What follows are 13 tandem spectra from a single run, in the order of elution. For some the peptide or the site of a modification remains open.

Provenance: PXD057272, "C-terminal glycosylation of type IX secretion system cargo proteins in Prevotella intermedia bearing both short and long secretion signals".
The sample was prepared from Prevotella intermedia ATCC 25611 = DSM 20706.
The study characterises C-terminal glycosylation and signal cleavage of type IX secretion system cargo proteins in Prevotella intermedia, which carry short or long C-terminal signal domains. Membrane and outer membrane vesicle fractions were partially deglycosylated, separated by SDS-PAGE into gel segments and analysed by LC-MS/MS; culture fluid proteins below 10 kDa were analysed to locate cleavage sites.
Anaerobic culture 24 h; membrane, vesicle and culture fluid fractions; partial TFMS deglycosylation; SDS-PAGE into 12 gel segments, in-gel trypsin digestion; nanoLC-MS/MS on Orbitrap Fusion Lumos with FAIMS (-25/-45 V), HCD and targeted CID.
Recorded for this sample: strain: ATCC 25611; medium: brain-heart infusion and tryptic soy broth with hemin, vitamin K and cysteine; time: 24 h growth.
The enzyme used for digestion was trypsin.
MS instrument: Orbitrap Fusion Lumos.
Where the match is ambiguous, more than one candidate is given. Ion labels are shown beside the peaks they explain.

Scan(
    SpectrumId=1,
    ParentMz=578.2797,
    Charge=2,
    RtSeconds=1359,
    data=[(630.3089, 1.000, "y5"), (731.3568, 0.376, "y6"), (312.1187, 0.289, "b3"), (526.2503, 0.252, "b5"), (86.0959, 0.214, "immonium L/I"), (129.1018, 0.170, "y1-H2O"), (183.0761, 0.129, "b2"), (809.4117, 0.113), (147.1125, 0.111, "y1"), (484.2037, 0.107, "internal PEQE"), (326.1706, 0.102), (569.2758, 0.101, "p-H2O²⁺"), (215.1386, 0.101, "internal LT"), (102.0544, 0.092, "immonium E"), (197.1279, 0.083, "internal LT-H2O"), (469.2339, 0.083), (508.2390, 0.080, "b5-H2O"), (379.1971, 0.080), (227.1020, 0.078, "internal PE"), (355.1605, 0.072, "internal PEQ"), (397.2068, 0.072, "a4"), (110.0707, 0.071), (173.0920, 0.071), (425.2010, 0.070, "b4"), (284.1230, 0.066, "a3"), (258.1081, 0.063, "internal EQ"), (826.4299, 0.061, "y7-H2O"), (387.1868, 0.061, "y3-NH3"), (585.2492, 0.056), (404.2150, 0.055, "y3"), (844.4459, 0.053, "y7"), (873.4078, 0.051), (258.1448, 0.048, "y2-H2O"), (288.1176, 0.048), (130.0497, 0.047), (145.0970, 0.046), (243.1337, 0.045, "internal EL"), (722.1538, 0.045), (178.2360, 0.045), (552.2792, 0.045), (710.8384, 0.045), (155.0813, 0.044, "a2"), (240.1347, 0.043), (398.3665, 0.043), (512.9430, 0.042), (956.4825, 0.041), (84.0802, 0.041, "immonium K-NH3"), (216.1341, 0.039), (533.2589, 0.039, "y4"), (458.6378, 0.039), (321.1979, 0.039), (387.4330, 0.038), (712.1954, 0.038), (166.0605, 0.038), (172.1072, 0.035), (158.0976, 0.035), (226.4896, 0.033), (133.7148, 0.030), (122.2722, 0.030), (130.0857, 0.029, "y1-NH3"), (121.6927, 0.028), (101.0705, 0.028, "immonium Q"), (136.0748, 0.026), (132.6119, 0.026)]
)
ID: [Glu->pyro-Glu]-EAELTPEQEK, fair

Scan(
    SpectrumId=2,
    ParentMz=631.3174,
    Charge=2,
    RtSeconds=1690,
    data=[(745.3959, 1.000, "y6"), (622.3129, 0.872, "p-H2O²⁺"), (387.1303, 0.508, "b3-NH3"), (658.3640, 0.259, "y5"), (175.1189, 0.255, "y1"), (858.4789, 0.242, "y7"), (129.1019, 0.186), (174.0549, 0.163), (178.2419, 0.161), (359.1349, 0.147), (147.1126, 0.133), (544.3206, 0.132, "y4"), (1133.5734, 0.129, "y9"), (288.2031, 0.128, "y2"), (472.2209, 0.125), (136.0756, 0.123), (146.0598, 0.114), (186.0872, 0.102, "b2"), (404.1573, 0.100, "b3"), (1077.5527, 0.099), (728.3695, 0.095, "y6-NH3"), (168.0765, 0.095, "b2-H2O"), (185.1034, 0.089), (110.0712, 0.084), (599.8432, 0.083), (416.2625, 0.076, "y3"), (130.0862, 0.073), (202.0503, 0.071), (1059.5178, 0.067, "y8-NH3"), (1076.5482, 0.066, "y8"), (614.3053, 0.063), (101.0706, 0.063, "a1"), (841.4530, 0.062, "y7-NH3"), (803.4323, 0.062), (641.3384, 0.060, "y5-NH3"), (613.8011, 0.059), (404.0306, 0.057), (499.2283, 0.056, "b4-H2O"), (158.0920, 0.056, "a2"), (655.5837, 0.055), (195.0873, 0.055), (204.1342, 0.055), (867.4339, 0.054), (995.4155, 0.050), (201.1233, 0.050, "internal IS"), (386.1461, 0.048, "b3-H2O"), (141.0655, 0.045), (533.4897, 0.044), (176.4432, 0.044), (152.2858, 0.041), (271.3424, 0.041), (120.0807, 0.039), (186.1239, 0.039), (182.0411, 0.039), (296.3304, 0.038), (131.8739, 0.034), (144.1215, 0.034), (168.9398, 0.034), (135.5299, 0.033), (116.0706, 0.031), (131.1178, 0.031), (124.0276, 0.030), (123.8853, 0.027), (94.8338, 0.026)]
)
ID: QGW[Dioxidation]ISNQQLR, good

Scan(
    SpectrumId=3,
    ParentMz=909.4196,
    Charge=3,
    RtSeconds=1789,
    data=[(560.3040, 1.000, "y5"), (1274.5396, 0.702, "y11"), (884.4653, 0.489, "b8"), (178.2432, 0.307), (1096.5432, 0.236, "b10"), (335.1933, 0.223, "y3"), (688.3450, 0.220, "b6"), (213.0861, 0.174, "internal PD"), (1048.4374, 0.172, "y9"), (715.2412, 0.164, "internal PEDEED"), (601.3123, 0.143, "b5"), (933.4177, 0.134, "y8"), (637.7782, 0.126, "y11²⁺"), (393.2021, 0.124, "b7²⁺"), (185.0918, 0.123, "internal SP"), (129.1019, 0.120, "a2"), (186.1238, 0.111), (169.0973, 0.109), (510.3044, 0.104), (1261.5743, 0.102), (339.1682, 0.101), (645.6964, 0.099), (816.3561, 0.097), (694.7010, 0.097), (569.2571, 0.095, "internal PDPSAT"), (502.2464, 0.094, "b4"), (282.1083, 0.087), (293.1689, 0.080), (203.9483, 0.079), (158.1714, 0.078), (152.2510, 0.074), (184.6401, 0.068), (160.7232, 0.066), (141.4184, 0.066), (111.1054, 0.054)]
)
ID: GVK[Carbamidomethyl]C[Carbamidomethyl]VSPVPDPSATPEDEEDPQSTK, speculative; or [Carbamidomethyl]-GVKC[Carbamidomethyl]VSPVPDPSATPEDEEDPQSTK, speculative

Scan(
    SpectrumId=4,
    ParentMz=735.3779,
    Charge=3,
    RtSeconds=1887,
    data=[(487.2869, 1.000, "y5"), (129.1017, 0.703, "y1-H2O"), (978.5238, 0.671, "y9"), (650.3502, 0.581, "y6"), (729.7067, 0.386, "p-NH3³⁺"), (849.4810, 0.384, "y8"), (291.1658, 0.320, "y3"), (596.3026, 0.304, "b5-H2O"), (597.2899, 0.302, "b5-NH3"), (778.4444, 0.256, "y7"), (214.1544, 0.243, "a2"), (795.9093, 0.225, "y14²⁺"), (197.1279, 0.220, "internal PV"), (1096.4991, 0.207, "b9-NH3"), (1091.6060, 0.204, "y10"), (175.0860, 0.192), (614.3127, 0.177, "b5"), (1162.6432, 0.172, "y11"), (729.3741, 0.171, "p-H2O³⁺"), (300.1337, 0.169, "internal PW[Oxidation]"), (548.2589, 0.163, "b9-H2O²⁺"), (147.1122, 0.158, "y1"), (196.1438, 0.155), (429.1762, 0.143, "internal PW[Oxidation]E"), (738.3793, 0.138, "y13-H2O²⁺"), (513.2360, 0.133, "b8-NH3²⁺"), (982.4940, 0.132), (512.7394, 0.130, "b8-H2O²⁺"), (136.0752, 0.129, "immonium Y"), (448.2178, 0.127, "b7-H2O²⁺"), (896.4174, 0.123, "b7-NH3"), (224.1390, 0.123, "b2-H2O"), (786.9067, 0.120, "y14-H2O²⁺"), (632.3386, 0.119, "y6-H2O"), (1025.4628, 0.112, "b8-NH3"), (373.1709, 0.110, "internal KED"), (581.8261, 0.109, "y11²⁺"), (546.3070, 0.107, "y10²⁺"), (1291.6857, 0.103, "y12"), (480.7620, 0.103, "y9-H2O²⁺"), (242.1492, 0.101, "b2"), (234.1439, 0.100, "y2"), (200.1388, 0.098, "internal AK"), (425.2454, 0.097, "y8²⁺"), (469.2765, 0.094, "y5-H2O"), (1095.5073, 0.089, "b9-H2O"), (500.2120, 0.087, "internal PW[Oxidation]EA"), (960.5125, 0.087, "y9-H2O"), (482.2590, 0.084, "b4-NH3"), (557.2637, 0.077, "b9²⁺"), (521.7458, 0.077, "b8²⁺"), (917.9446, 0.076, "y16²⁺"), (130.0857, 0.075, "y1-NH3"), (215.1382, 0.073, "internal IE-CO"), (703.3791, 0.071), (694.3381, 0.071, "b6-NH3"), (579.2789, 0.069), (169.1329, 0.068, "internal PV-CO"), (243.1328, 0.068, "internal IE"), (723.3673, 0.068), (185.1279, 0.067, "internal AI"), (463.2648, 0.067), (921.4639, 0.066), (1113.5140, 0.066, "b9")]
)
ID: QLKEDPW[Oxidation]EAIEAKYPVGSK, fair

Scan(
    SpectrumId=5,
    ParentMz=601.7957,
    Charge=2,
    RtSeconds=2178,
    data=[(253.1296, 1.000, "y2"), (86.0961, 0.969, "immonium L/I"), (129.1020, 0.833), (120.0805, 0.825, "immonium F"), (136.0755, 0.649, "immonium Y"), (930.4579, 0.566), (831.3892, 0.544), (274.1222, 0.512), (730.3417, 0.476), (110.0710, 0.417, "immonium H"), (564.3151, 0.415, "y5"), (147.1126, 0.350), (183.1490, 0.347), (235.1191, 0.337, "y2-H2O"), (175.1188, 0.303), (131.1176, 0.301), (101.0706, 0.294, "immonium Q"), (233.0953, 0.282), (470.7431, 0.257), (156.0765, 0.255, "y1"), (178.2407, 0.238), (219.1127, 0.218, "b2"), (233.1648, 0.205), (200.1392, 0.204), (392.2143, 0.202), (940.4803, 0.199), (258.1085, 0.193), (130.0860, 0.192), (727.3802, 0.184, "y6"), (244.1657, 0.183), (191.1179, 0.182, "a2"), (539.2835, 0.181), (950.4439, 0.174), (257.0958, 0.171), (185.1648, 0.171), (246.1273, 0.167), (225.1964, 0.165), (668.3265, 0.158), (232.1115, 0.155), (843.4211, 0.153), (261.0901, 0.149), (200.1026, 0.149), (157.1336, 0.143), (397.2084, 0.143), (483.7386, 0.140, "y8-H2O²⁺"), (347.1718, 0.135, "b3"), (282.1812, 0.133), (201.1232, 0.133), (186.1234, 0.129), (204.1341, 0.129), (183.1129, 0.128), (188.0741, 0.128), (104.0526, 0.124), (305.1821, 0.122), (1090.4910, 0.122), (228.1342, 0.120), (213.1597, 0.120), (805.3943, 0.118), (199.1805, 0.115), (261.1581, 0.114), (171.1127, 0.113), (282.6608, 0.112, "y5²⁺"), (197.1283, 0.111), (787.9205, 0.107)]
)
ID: FAQEYPTLPH, firm

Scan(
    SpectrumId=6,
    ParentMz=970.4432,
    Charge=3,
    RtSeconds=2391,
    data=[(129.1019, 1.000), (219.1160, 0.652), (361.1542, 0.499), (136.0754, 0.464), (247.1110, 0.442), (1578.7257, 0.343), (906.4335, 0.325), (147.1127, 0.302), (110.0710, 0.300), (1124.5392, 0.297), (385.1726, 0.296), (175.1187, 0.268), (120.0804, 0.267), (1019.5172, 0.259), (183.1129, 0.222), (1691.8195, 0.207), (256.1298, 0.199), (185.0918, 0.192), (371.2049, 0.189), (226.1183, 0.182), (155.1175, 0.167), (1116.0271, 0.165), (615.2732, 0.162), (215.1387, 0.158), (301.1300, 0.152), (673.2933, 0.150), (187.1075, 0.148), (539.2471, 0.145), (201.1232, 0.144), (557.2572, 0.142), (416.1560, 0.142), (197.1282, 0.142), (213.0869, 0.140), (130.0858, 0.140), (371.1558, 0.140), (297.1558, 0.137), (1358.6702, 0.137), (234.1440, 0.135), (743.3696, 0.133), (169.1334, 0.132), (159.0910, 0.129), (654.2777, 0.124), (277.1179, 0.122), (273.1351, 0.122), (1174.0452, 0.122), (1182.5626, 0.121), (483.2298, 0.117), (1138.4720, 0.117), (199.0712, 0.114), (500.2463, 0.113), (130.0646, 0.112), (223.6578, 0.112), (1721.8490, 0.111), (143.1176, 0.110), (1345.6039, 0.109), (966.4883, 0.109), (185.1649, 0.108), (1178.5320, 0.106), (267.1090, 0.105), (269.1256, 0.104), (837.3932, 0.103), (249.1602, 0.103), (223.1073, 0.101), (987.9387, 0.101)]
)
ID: no reliable match

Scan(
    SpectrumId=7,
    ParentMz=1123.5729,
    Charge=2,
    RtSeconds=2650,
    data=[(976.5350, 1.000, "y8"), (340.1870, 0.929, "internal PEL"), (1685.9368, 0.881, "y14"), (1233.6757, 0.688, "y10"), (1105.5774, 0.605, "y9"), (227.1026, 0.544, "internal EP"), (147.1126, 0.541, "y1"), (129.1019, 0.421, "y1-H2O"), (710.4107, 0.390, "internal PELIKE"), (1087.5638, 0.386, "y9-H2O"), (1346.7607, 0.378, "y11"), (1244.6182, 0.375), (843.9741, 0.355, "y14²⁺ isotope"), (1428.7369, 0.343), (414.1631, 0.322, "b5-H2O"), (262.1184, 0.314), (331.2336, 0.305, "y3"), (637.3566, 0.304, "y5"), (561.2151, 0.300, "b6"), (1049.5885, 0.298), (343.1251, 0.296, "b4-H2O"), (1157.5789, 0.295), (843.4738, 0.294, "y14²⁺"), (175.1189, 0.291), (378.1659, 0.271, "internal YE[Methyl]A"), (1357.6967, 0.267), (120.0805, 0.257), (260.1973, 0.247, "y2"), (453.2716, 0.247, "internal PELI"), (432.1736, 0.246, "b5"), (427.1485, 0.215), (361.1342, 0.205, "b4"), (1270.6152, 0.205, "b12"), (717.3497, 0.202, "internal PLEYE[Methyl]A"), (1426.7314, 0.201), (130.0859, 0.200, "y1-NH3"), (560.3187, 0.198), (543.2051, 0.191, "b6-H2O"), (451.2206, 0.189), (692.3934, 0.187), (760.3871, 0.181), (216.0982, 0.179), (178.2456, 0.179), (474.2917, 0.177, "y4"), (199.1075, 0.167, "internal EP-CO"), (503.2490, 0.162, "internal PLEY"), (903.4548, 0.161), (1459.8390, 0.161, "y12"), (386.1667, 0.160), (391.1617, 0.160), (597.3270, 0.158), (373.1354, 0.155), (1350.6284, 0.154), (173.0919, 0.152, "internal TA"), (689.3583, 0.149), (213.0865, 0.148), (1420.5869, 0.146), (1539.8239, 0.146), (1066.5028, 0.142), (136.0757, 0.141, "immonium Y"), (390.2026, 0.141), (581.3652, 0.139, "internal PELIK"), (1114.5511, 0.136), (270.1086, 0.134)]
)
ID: GSDTAEPELIKEPLEYE[Methyl]AIK, good

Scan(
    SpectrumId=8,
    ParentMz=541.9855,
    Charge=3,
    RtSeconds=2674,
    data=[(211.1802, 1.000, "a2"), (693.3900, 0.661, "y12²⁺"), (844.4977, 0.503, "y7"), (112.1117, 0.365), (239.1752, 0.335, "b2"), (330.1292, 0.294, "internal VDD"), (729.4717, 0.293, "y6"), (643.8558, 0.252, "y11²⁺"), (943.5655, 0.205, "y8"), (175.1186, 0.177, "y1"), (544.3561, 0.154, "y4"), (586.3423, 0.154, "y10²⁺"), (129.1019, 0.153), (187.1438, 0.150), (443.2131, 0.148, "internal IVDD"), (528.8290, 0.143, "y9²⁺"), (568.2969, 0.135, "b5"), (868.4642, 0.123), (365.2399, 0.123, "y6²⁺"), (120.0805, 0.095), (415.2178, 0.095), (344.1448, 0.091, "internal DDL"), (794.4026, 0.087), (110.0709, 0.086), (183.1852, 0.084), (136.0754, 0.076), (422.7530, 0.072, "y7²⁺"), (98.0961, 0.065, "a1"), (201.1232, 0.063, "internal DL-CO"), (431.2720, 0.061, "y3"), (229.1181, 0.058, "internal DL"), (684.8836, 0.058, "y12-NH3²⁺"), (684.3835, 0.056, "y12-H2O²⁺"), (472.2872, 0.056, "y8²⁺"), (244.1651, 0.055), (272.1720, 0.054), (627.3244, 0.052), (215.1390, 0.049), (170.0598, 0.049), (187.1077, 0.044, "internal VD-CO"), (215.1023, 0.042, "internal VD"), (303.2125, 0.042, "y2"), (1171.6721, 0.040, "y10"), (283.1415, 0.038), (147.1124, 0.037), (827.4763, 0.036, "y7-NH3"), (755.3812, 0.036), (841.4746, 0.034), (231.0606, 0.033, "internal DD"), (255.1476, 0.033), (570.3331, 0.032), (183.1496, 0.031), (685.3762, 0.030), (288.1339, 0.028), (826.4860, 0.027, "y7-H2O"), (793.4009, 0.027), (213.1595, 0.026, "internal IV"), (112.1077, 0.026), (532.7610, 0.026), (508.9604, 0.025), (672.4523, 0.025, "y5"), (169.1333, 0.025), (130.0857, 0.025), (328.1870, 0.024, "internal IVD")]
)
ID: [Delta:H(2)C(2)]-VIVDDLVDGKLQKR, good

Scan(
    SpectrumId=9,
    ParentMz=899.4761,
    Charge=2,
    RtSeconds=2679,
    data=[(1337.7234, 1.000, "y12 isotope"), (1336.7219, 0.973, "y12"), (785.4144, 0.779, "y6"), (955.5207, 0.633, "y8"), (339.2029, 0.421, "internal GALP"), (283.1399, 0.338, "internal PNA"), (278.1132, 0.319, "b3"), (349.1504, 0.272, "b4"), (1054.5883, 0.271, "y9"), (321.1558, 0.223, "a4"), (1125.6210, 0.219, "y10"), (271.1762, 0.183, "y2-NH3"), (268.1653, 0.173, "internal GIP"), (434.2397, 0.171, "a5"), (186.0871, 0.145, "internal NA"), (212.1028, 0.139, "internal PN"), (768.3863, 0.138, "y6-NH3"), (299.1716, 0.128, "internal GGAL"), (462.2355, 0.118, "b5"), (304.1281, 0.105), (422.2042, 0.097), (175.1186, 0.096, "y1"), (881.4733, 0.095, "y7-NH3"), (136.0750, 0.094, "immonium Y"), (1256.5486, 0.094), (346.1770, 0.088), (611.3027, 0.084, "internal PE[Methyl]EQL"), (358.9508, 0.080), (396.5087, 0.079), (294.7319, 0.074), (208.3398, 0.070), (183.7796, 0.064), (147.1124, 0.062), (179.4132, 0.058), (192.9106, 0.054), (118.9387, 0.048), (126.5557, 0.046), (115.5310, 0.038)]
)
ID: YGGALPNAVGIPE[Methyl]EQLR, tentative; or YGGALPNAVGIPEE[Methyl]QLR, tentative

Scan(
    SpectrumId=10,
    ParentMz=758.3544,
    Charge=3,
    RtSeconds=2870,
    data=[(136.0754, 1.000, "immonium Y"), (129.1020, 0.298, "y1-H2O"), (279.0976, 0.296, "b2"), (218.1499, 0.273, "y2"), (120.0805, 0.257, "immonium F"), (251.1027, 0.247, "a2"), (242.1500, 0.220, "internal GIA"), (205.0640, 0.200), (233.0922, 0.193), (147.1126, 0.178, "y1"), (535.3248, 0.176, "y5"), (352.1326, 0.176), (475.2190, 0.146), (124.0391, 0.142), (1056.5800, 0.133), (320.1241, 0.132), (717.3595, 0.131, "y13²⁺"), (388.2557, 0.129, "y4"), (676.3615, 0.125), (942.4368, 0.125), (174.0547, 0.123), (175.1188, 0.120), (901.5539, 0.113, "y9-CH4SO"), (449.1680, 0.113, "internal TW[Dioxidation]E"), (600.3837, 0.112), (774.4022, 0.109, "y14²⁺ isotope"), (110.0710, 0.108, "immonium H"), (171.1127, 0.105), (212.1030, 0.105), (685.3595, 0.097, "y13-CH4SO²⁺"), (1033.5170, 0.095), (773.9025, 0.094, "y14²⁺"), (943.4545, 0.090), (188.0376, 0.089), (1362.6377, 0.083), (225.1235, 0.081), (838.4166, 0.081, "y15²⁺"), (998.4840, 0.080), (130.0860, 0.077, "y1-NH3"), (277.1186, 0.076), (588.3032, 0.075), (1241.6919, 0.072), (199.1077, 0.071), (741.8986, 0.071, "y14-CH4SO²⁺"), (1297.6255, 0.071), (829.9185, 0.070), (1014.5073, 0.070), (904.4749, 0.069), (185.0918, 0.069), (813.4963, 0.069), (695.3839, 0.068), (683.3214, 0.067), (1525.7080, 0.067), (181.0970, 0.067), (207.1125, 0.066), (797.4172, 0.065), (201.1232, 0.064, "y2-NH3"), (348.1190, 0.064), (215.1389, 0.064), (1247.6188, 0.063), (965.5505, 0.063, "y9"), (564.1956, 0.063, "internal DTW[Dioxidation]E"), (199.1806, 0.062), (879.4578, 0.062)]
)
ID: YDTW[Dioxidation]ELTDDHGM[Oxidation]LIFGIAK, good

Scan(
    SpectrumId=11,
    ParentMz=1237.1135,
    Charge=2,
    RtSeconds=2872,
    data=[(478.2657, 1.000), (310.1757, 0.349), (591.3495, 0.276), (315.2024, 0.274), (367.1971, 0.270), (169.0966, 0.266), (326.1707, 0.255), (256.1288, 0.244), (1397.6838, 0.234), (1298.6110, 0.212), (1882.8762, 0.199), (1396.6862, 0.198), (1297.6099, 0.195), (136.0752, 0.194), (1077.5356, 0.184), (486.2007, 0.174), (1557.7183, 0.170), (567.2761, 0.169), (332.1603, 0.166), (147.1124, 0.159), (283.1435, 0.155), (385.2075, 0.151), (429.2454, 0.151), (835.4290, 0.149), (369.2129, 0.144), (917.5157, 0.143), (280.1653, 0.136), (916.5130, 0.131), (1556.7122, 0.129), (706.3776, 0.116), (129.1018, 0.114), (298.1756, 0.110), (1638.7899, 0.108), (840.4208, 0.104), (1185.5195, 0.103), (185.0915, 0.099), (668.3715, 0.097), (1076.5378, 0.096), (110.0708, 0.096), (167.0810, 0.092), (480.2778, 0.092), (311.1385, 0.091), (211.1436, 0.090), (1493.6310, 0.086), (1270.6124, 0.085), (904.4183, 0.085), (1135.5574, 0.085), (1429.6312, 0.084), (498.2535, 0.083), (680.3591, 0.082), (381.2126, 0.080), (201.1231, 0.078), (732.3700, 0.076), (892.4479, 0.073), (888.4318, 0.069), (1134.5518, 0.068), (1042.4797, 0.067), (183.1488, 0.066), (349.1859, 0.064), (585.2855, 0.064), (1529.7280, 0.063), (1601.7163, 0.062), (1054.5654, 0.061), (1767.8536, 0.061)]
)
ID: unassigned

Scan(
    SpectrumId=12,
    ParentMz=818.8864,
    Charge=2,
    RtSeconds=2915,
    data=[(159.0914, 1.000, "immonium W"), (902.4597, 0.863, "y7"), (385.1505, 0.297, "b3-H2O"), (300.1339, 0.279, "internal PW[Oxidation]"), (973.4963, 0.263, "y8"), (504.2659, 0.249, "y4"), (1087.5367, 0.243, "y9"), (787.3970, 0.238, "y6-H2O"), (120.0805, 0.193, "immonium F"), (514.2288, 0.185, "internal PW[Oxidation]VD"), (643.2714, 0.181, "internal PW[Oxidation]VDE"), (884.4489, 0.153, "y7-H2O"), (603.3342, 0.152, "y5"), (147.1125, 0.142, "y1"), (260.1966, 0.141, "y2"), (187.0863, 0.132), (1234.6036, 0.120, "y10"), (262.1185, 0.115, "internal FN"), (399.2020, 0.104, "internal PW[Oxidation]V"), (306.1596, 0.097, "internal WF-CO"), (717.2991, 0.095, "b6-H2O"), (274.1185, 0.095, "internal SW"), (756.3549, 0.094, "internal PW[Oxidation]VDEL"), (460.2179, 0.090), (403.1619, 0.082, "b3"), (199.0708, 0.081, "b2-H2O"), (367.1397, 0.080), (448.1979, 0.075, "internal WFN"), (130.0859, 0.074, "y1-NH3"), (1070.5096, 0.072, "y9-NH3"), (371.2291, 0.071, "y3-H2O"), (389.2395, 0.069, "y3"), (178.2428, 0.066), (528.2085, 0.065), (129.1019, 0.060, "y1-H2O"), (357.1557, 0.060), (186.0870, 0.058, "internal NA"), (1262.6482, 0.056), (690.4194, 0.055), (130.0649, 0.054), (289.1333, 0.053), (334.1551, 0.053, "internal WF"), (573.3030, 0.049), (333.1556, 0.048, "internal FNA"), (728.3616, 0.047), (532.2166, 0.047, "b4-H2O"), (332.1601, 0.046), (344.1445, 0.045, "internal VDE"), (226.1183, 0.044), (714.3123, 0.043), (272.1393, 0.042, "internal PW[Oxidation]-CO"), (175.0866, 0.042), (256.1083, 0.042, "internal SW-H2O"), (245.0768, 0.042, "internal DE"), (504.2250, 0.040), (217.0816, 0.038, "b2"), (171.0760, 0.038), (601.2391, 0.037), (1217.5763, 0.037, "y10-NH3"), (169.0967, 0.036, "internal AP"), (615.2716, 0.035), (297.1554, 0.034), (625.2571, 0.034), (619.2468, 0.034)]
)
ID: ESWFNAPW[Oxidation]VDELK, fair; or ESWFNAP[Oxidation]WVDELK, speculative

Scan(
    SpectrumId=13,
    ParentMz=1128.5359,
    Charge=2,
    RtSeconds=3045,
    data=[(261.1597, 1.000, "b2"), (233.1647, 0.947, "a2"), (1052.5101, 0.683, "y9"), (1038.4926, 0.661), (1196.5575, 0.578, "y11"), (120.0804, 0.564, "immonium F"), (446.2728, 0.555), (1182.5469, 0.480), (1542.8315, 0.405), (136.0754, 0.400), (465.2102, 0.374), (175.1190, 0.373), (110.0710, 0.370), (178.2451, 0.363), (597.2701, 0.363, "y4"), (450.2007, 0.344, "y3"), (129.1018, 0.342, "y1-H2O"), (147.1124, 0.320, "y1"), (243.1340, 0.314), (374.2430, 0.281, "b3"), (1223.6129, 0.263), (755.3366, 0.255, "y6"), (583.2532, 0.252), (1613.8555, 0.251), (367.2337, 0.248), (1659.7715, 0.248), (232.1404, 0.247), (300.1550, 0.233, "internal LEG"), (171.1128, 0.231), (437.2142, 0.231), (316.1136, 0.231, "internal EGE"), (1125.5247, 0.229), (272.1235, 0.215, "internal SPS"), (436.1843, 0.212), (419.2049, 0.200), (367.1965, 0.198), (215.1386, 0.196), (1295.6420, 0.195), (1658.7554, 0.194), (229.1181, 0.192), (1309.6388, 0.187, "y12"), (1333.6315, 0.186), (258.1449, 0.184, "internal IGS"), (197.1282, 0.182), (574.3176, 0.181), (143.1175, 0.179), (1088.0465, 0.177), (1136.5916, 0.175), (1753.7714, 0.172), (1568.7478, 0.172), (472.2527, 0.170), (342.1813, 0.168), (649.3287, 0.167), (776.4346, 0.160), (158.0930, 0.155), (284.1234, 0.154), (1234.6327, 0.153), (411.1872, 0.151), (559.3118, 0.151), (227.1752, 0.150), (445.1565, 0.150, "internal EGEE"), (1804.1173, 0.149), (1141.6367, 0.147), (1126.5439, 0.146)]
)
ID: FILEGEEEIGSPSLSAFC[Carbamidomethyl]E[Methyl]K, speculative; or FILE[Methyl]GEEEIGSPSLSAFC[Carbamidomethyl]EK, speculative; or FILEGE[Methyl]EEIGSPSLSAFC[Carbamidomethyl]EK, speculative; or FILEGEE[Methyl]EIGSPSLSAFC[Carbamidomethyl]EK, speculative